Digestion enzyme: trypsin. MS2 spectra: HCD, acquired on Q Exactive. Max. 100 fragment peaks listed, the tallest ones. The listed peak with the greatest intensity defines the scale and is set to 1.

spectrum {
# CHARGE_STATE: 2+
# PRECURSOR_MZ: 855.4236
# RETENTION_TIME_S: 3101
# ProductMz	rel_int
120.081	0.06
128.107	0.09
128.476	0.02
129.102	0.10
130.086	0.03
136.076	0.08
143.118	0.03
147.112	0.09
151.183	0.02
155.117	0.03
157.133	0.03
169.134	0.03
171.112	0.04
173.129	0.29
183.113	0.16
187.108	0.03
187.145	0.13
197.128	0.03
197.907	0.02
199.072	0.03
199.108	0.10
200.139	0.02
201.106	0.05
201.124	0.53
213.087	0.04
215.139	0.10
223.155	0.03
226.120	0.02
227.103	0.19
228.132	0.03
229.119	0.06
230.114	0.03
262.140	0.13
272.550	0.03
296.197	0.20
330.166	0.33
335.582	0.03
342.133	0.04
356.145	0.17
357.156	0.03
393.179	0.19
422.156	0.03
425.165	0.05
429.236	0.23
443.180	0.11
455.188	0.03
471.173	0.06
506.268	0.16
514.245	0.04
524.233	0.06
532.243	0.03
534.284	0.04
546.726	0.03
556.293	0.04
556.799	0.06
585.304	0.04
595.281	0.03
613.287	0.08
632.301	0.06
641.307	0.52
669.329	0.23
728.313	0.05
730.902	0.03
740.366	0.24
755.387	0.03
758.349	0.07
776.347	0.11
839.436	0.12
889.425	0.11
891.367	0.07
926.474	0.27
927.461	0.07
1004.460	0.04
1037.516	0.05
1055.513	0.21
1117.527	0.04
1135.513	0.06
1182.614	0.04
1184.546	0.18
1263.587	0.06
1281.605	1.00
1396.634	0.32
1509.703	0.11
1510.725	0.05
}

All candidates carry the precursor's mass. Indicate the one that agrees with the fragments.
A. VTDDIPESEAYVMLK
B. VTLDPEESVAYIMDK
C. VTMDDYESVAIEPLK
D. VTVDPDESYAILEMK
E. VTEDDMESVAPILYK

B, VTLDPEESVAYIMDK. A count of matched b and y ions gives 4 for A, 16 for B, 3 for C, 3 for D and 4 for E.

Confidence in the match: firm
Fragment ions:
1281.605  y11
201.124  b2
641.307  y11²⁺
330.166  int TLD
1396.634  y12
173.129  a2
926.474  y8
740.366  y6
669.329  y5
429.236  b4
1055.513  y9
296.197  b3-H2O
393.179  y3
227.103  int PE
1184.546  y10
356.145  int PEE
506.268  y4
183.113  b2-H2O
187.145  int TL-CO
262.140  y2
839.436  y7
1509.703  y13
443.180  int PEES
129.102  y1-H2O
215.139  int TL
199.108  int PE-CO
147.112  y1
613.287  int PEESVA
136.076  imm(Y)
229.119  int LD
632.301  y11-H2O²⁺
1263.587  y11-H2O
471.173  int DPEE
171.112  int VA
342.133  int DPE
213.087  int DP
143.118  int VA-CO
130.086  y1-NH3
187.108  int SV
197.128  int TL-H2O